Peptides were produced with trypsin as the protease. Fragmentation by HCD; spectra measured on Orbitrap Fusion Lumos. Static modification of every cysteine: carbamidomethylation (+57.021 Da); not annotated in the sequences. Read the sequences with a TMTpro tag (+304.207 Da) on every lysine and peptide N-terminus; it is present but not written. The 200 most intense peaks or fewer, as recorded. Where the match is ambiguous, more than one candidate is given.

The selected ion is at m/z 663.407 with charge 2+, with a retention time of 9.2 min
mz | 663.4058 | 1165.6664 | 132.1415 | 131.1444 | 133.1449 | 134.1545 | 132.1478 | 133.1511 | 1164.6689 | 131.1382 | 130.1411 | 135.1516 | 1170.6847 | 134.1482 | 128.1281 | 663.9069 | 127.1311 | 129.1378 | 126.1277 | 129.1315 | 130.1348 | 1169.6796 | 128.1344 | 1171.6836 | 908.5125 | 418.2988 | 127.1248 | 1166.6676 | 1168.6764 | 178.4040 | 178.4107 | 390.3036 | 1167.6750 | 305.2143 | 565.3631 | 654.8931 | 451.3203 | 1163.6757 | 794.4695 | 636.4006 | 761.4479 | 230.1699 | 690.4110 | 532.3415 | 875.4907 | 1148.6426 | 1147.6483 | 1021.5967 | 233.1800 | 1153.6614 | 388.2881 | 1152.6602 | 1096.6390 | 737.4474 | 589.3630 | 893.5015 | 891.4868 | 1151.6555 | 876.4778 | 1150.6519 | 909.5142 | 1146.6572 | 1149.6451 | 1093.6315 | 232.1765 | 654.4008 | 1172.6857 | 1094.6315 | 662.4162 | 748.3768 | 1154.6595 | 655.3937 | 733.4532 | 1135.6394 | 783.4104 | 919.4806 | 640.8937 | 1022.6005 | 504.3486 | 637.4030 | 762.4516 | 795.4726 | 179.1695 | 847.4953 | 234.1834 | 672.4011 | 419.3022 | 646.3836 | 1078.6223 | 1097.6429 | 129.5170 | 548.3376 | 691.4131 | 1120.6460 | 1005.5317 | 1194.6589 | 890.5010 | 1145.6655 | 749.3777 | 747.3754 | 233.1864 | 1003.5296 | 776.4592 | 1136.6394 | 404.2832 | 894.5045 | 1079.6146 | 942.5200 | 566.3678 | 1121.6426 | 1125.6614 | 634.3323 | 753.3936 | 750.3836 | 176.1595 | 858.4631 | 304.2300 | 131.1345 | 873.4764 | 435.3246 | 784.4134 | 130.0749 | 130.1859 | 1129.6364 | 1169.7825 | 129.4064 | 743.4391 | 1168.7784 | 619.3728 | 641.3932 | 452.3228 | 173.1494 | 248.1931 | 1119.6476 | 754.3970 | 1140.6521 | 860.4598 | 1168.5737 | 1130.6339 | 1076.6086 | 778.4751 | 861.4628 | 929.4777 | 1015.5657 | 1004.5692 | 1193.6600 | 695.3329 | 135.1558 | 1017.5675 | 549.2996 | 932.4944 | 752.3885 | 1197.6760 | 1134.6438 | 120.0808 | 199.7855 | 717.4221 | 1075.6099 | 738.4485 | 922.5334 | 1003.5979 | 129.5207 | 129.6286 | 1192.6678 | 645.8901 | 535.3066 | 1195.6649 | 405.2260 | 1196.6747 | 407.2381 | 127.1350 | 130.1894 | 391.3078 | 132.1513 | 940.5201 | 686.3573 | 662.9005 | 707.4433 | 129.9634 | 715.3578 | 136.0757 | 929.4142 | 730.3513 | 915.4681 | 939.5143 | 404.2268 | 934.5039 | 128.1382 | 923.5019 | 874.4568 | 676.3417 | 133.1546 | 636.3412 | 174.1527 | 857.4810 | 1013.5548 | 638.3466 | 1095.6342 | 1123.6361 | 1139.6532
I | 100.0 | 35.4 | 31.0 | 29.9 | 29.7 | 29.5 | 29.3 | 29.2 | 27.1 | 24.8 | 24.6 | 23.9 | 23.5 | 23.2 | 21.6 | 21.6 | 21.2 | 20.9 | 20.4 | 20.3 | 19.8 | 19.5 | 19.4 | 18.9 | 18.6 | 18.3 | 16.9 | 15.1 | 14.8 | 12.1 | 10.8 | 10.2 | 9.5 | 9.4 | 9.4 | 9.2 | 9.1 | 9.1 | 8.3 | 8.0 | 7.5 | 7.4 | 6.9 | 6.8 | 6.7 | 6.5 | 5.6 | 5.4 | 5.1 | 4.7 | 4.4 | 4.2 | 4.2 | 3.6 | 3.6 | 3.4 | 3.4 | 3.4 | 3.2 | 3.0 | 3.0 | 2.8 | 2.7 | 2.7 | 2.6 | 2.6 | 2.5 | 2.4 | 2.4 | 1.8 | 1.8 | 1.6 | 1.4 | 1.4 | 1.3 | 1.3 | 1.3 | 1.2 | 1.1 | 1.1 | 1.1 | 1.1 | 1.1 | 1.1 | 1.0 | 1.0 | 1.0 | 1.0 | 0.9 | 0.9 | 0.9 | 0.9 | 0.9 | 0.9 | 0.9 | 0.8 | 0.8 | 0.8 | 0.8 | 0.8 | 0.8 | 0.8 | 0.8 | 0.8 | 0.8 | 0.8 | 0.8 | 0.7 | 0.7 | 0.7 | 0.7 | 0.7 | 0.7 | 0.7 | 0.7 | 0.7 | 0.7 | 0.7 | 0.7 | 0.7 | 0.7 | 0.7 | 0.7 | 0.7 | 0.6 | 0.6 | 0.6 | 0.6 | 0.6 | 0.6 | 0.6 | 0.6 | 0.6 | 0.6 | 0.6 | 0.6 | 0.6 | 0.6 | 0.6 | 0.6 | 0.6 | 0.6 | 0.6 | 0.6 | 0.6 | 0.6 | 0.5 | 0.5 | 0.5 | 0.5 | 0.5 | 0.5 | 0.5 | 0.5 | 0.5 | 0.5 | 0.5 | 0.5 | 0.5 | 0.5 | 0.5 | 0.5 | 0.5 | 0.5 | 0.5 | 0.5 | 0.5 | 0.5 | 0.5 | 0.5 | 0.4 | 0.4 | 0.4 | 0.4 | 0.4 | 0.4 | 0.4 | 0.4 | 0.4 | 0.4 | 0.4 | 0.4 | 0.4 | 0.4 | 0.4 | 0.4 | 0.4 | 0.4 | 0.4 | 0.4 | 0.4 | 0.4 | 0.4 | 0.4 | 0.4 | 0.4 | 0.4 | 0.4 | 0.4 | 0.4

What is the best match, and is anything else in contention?
INGTANK
Confidence in the match: 99%

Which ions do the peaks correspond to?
[(126.1277, "reporter ion"), (127.1248, "reporter ion"), (127.1311, "reporter ion"), (127.1350, "reporter ion"), (128.1281, "reporter ion"), (128.1344, "reporter ion"), (128.1382, "reporter ion"), (129.1315, "reporter ion"), (129.1378, "reporter ion"), (130.1348, "reporter ion"), (130.1411, "reporter ion"), (131.1345, "reporter ion"), (131.1382, "reporter ion"), (131.1444, "reporter ion"), (132.1415, "reporter ion"), (132.1478, "reporter ion"), (132.1513, "reporter ion"), (133.1449, "reporter ion"), (133.1511, "reporter ion"), (133.1546, "reporter ion"), (134.1482, "reporter ion"), (134.1545, "reporter ion"), (135.1516, "reporter ion"), (135.1558, "reporter ion"), (305.2143, "intact tag"), (390.3036, "a1"), (391.3078, "a1 isotope"), (418.2988, "b1"), (419.3022, "b1 isotope"), (451.3203, "y1"), (452.3228, "y1 isotope"), (504.3486, "a2"), (532.3415, "b2"), (548.3376, "y2-NH3"), (565.3631, "y2"), (566.3678, "y2 isotope"), (589.3630, "b3"), (619.3728, "y3-NH3"), (636.4006, "y3"), (637.4030, "y3 isotope"), (654.4008, "precursor-H2O++"), (654.8931, "precursor-NH3++"), (655.3937, "precursor-NH3++ isotope"), (662.4162, "a4"), (663.4058, "precursor++"), (663.9069, "precursor++ isotope"), (672.4011, "b4-H2O"), (690.4110, "b4"), (691.4131, "b4 isotope"), (733.4532, "a5"), (737.4474, "y4"), (738.4485, "y4 isotope"), (743.4391, "b5-H2O"), (761.4479, "b5"), (762.4516, "b5 isotope"), (776.4592, "y5-H2O"), (794.4695, "y5"), (795.4726, "y5 isotope"), (847.4953, "a6"), (857.4810, "b6-H2O"), (858.4631, "b6-NH3"), (875.4907, "b6"), (890.5010, "y6-H2O"), (891.4868, "y6-NH3"), (908.5125, "y6"), (909.5142, "y6 isotope")]

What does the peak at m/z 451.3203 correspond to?
The peak at m/z 451.3203 belongs to y1, i.e. the last residue (K), charge 1+.